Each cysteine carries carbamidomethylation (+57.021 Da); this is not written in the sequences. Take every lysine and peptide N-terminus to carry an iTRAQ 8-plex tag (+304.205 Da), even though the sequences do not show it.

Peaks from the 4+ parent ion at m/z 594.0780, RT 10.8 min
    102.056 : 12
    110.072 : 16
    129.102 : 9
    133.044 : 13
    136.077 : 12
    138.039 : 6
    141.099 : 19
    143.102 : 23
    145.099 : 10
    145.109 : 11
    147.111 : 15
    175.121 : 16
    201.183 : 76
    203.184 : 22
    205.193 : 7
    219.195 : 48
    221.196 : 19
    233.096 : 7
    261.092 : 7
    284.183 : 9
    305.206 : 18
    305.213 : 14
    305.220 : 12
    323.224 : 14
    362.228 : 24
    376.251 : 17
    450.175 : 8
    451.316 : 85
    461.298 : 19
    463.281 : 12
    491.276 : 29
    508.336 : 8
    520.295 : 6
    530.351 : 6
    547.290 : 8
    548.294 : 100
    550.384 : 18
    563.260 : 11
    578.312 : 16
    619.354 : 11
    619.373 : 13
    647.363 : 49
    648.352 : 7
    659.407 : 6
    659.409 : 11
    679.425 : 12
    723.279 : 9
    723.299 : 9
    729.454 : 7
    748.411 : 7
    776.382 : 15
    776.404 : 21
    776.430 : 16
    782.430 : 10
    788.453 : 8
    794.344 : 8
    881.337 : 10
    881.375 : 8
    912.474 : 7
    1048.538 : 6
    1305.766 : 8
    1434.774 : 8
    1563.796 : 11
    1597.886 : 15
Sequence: GEGVEPKEEMEVK (confident, 99%)
PTMs: only the fixed ones
Mass error: -8.3 ppm
Share of listed intensity explained: 41%
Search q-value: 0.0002
Residues the ladder does not order: P6-K7
Fragment assignments: 102.056 = imm(E) | 305.213 = intact tag | 362.228 = b1 | 451.316 = y1 | 463.281 = a2 | 491.276 = b2 | 520.295 = a3 | 548.294 = b3 | 550.384 = y2 | 647.363 = b4 | 679.425 = y3 | 748.411 = a5 | 776.404 = b5 | 782.430 = b9²⁺ | 912.474 = b11²⁺ | 1305.766 = b7 | 1434.774 = b8 | 1597.886 = y8

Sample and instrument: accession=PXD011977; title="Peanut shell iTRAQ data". The sample comes from Arachis hypogaea. Sample details: run type: fraction series; material: shell; extract: high-pH reversed-phase peptide fraction; itraq channels: mixed treatment conditions. The protease here was trypsin. MS instrument: TripleTOF 5600.